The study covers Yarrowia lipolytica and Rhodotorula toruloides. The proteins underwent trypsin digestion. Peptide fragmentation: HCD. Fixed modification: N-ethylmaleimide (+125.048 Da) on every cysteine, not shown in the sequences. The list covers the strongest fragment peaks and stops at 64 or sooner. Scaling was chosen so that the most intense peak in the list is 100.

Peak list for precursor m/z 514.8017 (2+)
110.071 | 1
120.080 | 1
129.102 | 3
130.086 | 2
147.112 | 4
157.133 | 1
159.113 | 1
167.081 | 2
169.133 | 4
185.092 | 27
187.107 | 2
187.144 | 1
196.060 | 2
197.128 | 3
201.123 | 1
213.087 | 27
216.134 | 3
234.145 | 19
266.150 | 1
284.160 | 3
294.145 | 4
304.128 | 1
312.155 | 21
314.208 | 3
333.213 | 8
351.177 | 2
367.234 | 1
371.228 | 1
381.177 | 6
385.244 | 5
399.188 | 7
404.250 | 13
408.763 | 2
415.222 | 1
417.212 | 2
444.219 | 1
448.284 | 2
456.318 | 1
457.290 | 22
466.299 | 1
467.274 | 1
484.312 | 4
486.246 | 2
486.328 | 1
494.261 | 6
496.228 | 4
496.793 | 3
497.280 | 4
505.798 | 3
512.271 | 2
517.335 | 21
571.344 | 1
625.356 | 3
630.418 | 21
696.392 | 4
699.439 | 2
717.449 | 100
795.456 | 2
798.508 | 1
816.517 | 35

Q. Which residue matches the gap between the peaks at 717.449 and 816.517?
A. The two peaks differ by 99.068; this matches valine (V), residue mass 99.068.

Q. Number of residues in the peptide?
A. 10 residues.

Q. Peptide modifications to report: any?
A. Modifications to report: none.

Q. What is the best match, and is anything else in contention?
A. DPVSLLAVSK
Confidence: very high

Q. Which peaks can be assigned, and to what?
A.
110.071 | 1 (n/a)
120.080 | 1 (n/a)
129.102 | 3 (y1-H2O)
130.086 | 2 (y1-NH3)
147.112 | 4 (y1)
157.133 | 1 (n/a)
159.113 | 1 (internal VS-CO)
167.081 | 2 (n/a)
169.133 | 4 (internal PV-CO)
185.092 | 27 (a2)
187.107 | 2 (internal VS)
187.144 | 1 (n/a)
196.060 | 2 (n/a)
197.128 | 3 (internal PV)
201.123 | 1 (internal SL)
213.087 | 27 (b2)
216.134 | 3 (y2-H2O)
234.145 | 19 (y2)
266.150 | 1 (n/a)
284.160 | 3 (a3)
294.145 | 4 (b3-H2O)
304.128 | 1 (n/a)
312.155 | 21 (b3)
314.208 | 3 (internal SLL)
333.213 | 8 (y3)
351.177 | 2 (n/a)
367.234 | 1 (n/a)
371.228 | 1 (internal LAVS)
381.177 | 6 (b4-H2O)
385.244 | 5 (internal SLLA)
399.188 | 7 (b4)
404.250 | 13 (y4)
408.763 | 2 (y8²⁺)
415.222 | 1 (n/a)
417.212 | 2 (n/a)
444.219 | 1 (n/a)
448.284 | 2 (y9-H2O²⁺)
456.318 | 1 (n/a)
457.290 | 22 (y9²⁺)
466.299 | 1 (n/a)
467.274 | 1 (n/a)
484.312 | 4 (n/a)
486.246 | 2 (n/a)
486.328 | 1 (n/a)
494.261 | 6 (b5-H2O)
496.228 | 4 (n/a)
496.793 | 3 (n/a)
497.280 | 4 (n/a)
505.798 | 3 (p-H2O²⁺)
512.271 | 2 (b5)
517.335 | 21 (y5)
571.344 | 1 (n/a)
625.356 | 3 (b6)
630.418 | 21 (y6)
696.392 | 4 (b7)
699.439 | 2 (y7-H2O)
717.449 | 100 (y7)
795.456 | 2 (b8)
798.508 | 1 (y8-H2O)
816.517 | 35 (y8)

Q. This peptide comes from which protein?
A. phosphogluconate dehydrogenase (NADP(+)-dependent, decarboxylating) (FGENESH: predicted gene_13.140, A0A0K3CLC4, Rhodotorula toruloides), residues 481 to 490; it is shared, with other genes numbering 1.

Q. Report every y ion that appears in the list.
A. y1, y2, y3, y4, y5, y6, y7, y8 and y9.

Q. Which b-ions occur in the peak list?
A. b2, b3, b4, b5, b6, b7 and b8.